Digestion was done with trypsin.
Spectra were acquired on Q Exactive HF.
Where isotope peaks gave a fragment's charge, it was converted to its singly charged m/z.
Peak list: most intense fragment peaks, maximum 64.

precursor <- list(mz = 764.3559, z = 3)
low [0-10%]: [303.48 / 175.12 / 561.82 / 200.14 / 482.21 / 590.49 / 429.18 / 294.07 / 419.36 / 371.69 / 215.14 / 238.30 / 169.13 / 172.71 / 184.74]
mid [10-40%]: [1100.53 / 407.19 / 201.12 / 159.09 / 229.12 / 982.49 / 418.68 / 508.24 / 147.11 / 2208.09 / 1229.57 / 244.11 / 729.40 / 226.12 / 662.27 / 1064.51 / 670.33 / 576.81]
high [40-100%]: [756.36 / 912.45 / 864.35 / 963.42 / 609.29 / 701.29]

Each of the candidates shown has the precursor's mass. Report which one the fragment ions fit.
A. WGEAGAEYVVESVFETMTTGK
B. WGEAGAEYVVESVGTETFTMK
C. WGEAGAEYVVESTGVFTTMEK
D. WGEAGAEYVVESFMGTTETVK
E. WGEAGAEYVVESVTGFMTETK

Answer: C

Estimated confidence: 99%
Fragment ions:
mz,ion
147.11,y1+
159.09,immonium W
201.12,int VE-CO
229.12,int VE
244.11,b2+
407.19,y3+
508.24,y4+
609.29,y5+
701.29,b7+
756.36,y6+
864.35,b8+
912.45,y8+
963.42,b9+
1100.53,y10+
1229.57,y11+